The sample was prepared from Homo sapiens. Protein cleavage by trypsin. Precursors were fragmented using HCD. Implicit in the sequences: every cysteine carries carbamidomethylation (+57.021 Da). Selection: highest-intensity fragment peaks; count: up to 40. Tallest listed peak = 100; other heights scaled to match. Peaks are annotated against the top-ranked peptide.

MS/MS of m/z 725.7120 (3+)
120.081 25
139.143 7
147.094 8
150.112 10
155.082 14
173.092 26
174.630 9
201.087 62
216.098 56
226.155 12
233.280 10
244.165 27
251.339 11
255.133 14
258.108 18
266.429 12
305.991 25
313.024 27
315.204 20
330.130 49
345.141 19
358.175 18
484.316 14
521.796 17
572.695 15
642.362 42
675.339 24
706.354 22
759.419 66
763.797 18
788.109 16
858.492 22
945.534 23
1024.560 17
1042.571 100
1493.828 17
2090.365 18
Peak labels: 120.081 [Imm-F], 173.092 [a2], 201.087 [b2], 216.098 [SQ internal], 226.155 [y2-H2O], 244.165 [y2], 258.108 [QE internal], 315.204 [y3], 330.130 [b3], 345.141 [SQE internal], 521.796 [y10++], 675.339 [b6], 759.419 [y7], 858.492 [y8], 945.534 [y9], 1024.560 [y10-H2O], 1042.571 [y10]
First choice: AEEFVVLSQEPSVTETIAPK selected as M+1
Confidence: good, 90%
Mods: none
Molecular formula: C97H156N22O34
Monoisotopic mass: 2173.1154 Da
Share of listed intensity explained: 64%
Bond coverage: 9 of 19
Measured neutral mass: 2174.114 Da (M+1 peak)
Residues whose order the peaks leave open: A1-E2, F4-V6, L7-E10, T14-I17, P19-K20